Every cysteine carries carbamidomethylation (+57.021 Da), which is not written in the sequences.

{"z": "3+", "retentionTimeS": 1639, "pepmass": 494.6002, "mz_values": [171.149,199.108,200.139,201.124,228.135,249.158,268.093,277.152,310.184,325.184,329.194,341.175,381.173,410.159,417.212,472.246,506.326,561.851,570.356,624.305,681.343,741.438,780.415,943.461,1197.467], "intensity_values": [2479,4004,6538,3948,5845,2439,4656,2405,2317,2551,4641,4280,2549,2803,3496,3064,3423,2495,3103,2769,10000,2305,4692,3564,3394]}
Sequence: TPNILYVGPHQSR
Confidence in the match: 0.90
PTMs: none; Formula: C66H104N20O19; Monoisotopic mass: 1480.7787 Da; Precursor mass error: +0.1 ppm; Matched intensity: 38%; Cleavages seen: 4 of 12; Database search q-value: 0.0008; Neutral mass: 1480.779 Da; Cleavage: one end was not made by the enzyme
Labelled peaks:
199.108 b2
325.184 PNI internal
341.175 y6^2
417.212 YVGP internal
472.246 y8^2
681.343 y6
780.415 y7
943.461 y8

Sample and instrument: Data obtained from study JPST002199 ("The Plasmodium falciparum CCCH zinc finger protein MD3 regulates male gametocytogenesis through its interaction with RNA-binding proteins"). Recorded for this sample: organism: Plasmodium falciparum. Digestion: trypsin. Tandem mass spectra were obtained by HCD.